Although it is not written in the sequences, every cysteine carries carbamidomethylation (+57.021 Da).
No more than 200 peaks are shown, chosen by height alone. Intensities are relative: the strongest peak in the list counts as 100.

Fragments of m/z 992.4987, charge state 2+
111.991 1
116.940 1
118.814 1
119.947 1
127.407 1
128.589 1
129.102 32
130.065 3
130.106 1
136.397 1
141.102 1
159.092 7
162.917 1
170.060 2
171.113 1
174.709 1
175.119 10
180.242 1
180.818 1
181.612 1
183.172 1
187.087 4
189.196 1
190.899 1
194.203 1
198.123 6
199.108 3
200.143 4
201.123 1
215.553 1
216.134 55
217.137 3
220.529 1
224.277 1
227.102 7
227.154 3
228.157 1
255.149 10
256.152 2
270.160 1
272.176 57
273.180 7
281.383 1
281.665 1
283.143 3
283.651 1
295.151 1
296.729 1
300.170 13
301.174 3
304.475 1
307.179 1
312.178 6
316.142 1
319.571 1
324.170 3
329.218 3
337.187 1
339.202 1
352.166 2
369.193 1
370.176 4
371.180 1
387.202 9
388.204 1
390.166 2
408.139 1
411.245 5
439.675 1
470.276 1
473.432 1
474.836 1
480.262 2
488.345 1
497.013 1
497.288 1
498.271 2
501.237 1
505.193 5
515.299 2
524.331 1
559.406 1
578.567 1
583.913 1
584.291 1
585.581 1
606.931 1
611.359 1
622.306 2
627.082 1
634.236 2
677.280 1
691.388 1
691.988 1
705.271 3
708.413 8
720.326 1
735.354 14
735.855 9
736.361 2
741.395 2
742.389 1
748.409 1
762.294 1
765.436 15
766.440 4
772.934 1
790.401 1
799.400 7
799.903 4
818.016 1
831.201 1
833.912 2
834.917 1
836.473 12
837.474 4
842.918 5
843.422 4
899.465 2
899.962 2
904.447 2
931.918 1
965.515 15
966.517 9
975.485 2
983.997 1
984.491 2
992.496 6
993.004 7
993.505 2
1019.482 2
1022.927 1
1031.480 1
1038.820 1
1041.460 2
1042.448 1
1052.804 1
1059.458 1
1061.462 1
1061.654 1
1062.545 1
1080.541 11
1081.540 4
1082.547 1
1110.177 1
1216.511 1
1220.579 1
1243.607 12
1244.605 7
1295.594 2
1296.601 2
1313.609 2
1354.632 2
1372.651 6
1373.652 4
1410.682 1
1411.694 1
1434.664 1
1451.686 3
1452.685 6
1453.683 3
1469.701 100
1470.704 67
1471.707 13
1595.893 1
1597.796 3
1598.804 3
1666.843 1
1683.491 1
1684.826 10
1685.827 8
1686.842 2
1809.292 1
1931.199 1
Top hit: WISKPEYDEAGPSIVHR
Confidence: very strong, 99%
Modified residues: none
Calculated mass: 1982.9850 Da
Cleavages seen: 16 of 16
From protein: Actin, gamma-enteric smooth muscle (ACTG2, P63267)
Location: 357-373
Measured neutral mass: 1982.983 Da
Order taken from the database: none
Annotated peaks:
159.092: immonium W
175.119: y1
198.123: internal SK-H2O
199.108: internal PE-CO
201.123: internal IS
216.134: internal SK
217.137: internal SK iso1
227.102: internal PE
272.176: a2
273.180: a2 iso1
295.151: y2-NH3
300.170: b2
301.174: b2 iso1
312.178: y2
329.218: internal ISK
369.193: b3-H2O
387.202: b3
388.204: b3 iso1
390.166: internal PEY
408.139: internal EYD
411.245: y3
497.288: b4-H2O
498.271: b4-NH3
501.237: b8-H2O 2+
505.193: internal PEYD
515.299: b4
524.331: y4
611.359: y5
622.306: y11 2+
634.236: internal PEYDE
691.388: y6-NH3
705.271: internal PEYDEA
708.413: y6
735.354: y13 2+
735.855: y13 2+ iso1
736.361: y13 2+ iso2
741.395: b6
748.409: y7-NH3
765.436: y7
766.440: y7 iso1
790.401: y14-H2O 2+
799.400: y14 2+
799.903: y14 2+ iso1
833.912: y15-H2O 2+
836.473: y8
837.474: y8 iso1
842.918: y15 2+
843.422: y15 2+ iso1
899.465: y16 2+
899.962: y16 2+ iso1
965.515: y9
966.517: y9 iso1
992.496: prec 2+
993.004: prec 2+ iso1
993.505: prec 2+ iso2
1019.482: b8
1080.541: y10
1081.540: y10 iso1
1082.547: y10 iso2
1243.607: y11
1244.605: y11 iso1
1354.632: y12-H2O
1372.651: y12
1373.652: y12 iso1
1451.686: y13-H2O
1452.685: y13-NH3
1453.683: y13-NH3 iso1
1469.701: y13
1470.704: y13 iso1
1471.707: y13 iso2
1597.796: y14
1598.804: y14 iso1
1684.826: y15
1685.827: y15 iso1
1686.842: y15 iso2

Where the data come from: The biological material was derived from Homo sapiens. Experimental condition: clinical group: histologically normal; time: adult; material: colon; extract: basic reversed-phase peptide fractionation; method: basic reversed-phase fractionation, LTQ Orbitrap Elite; fraction: 13. Method used for fragmentation: HCD.